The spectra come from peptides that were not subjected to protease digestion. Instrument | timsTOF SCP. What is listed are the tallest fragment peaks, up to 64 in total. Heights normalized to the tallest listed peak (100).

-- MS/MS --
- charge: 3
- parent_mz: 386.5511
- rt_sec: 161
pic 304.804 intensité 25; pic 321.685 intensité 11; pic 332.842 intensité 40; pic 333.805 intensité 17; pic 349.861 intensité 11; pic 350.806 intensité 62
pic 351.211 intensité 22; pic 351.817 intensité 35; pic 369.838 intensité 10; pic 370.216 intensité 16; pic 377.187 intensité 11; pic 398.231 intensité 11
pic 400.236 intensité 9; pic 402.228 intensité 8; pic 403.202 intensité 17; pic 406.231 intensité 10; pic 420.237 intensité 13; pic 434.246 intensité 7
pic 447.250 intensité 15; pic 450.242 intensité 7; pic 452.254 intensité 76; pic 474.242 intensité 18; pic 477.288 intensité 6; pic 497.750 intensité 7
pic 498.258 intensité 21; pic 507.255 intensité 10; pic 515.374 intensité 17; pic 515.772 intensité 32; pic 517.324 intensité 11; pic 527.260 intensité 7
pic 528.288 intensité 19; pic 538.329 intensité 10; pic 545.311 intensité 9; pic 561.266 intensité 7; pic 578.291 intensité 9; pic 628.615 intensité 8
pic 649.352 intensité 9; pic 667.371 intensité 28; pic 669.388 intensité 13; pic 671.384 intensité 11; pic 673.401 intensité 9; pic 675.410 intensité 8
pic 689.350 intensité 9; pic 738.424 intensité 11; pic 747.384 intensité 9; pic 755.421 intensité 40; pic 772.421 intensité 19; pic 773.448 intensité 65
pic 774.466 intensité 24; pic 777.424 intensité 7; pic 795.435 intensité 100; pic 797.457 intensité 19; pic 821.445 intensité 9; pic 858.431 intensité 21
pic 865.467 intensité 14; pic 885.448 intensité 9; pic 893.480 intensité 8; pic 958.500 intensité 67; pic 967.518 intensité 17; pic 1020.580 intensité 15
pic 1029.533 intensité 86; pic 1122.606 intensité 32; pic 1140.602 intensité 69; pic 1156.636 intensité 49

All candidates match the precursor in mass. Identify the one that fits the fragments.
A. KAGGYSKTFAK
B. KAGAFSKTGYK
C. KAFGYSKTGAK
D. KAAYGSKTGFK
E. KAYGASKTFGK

E, which is KAYGASKTFGK.

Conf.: 99%
Peak assignments: [(795.435, "y8"), (1029.533, "y10"), (452.254, "y4"), (958.500, "y9"), (667.371, "y6"), (351.211, "y3"), (474.242, "b5-NH3"), (403.202, "b4-NH3"), (420.237, "b4"), (398.231, "y8²⁺"), (738.424, "y7"), (578.291, "b6"), (649.352, "y6-H2O"), (689.350, "b7-NH3"), (402.228, "b4-H2O"), (497.750, "b10-NH3²⁺"), (434.246, "y4-H2O"), (777.424, "y8-H2O"), (561.266, "b6-NH3")]